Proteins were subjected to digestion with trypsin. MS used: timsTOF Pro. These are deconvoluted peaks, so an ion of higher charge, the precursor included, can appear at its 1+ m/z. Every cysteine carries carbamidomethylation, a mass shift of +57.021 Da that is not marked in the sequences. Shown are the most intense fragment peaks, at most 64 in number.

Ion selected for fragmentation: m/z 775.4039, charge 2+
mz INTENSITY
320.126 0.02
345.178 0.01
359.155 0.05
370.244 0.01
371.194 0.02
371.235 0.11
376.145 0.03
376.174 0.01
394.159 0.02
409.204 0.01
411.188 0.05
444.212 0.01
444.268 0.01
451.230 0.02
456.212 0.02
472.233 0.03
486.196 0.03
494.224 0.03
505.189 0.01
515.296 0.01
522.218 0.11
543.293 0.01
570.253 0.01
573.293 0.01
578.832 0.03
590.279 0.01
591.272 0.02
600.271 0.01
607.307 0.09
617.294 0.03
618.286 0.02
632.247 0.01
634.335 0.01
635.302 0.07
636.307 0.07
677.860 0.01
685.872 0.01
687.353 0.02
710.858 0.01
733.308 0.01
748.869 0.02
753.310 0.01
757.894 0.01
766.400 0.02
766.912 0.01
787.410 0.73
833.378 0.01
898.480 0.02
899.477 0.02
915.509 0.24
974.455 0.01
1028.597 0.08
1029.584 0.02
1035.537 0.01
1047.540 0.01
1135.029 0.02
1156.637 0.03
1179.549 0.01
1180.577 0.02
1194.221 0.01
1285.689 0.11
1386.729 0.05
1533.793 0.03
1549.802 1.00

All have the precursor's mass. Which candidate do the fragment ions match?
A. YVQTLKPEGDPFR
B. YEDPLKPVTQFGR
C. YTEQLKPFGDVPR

Answer: C
Number of matched b and y ions: 1 for A, 3 for B and 14 for C.

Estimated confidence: 99%
Identified fragments:
- FGD internal, 320.126
- TEQ internal, 359.155
- QLK internal, 370.244
- EQL internal, 371.194
- y3, 371.235
- b3-H2O, 376.145
- b3, 394.159
- a4, 494.224
- b4-NH3, 505.189
- b4, 522.218
- y5, 543.293
- y10 2+, 578.832
- b10 2+, 590.279
- a5, 607.307
- b5-H2O, 617.294
- b5-NH3, 618.286
- y11-H2O 2+, 634.335
- b5, 635.302
- p-H2O 2+, 766.400
- y7, 787.410
- y8-NH3, 898.480
- y8-NH3 iso1, 899.477
- y8, 915.509
- y9, 1028.597
- y10, 1156.637
- b10, 1179.549
- y11, 1285.689
- y12, 1386.729
- p, 1549.802